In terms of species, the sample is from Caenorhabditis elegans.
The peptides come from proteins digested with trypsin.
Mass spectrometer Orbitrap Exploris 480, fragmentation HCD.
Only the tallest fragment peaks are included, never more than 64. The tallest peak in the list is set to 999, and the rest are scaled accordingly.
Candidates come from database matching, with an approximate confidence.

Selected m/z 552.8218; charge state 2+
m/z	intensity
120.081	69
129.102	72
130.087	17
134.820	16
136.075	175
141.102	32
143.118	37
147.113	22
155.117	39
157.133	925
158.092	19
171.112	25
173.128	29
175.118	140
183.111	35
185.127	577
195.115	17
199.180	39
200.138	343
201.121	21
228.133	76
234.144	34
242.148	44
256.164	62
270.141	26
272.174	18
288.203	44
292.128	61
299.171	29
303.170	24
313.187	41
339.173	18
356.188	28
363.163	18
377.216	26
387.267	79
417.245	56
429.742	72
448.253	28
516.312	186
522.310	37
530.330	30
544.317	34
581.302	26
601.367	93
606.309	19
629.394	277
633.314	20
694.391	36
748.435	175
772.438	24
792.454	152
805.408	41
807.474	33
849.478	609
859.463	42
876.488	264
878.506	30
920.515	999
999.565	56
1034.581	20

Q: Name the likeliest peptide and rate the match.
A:
  ALAGYLEVIR (confidence 99%)

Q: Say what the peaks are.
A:
y8 920.515
a2 157.133
y7 849.478
b2 185.127
y5 629.394
y4 516.312
Y immonium 136.075
y6 792.454
y1 175.118
y3 387.267
b3 256.164
internal AGY 292.128
internal LAG 242.148
y2 288.203
b4 313.187
y1-NH3 158.092

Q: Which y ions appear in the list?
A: y1, y2, y3, y4, y5, y6, y7 and y8.